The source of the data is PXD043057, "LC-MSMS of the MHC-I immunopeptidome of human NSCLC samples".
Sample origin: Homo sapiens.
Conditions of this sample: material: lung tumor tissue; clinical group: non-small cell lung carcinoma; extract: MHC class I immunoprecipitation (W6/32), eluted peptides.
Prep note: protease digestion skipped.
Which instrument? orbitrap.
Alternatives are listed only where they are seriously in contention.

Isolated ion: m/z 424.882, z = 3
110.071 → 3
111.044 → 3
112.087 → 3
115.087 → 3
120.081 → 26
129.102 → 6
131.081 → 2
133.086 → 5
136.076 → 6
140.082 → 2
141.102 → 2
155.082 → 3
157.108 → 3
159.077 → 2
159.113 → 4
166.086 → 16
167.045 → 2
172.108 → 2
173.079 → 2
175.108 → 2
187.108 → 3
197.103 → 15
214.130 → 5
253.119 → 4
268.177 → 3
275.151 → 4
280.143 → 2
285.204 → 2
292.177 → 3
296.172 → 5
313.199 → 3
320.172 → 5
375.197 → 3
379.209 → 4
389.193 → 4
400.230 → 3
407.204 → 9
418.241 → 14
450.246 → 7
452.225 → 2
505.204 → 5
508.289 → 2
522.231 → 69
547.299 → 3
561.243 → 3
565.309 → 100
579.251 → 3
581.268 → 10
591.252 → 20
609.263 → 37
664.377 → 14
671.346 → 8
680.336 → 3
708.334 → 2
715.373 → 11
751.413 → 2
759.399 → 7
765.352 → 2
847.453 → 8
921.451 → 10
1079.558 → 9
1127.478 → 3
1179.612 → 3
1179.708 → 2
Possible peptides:
- RYSDSVGRVSF, probability 99%
Elemental formula: C55H85N17O18; Bond coverage: 9 of 10; Protein match: Calpain-13 (CAPN13, Q6MZZ7)
Peaks accounted for: 565.309 y5; 522.231 b4; 609.263 b5; 120.081 Imm-F; 591.252 b5-H2O; 166.086 y1; 664.377 y6; 921.451 b8; 581.268 a5; 407.204 b3; 136.076 Imm-Y; 320.172 b2; 505.204 b4-NH3; 214.130 int GR; 159.113 int SV-CO; 253.119 y2; 379.209 a3; 389.193 b3-H2O; 547.299 y5-H2O; 400.230 int SVGR; 112.087 Imm-R-NH3; 313.199 int VGR; 680.336 a6; 292.177 a2; 187.108 int SV; 452.225 b8-H2O++; 751.413 y7; 765.352 b7; 508.289 y4; 708.334 b6